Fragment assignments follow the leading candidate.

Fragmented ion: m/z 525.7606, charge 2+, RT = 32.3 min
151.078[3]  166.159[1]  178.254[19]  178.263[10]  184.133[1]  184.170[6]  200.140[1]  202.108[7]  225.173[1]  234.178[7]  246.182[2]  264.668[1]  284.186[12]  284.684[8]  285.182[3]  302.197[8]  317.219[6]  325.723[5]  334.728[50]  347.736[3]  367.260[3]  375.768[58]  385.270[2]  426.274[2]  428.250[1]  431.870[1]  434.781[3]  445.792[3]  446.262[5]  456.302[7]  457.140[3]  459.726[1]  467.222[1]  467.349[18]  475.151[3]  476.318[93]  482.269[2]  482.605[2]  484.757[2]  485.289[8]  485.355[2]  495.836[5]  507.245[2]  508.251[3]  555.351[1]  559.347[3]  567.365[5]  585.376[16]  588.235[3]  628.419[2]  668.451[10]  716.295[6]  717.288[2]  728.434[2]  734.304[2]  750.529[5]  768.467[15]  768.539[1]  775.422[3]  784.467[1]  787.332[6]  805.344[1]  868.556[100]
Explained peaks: 246.182 is y2, 317.219 is y3, 428.250 is y4-H2O, 446.262 is y4, 467.222 is b8++, 475.151 is b4-NH3, 559.347 is y5, 588.235 is b5-NH3, 716.295 is b6-H2O, 734.304 is b6, 775.422 is y7, 787.332 is b7-H2O, 805.344 is b7
Putative IDs: {"QM[+15.9949]SEIEAKV": "90%"}
Chemical formula: C43H75N11O17S | Calculated mass: 1049.5063 Da | Mass error: +0.3 ppm | Matched intensity: 7% | Cleavages seen: 6 of 8 | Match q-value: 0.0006 | Protein match: Talin-1 (TLN1, Q9Y490) | Organism: Homo sapiens | Neutral mass: 1049.507 Da

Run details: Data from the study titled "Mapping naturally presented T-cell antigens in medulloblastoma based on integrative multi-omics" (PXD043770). Sample: Homo sapiens. Sample details: material: brain tumor tissue; clinical group: medulloblastoma; extract: HLA class I immunoprecipitation (W6/32). The peptides went into the measurement without being digested by a protease. Instrument: Orbitrap Fusion Lumos; fragmentation: CID.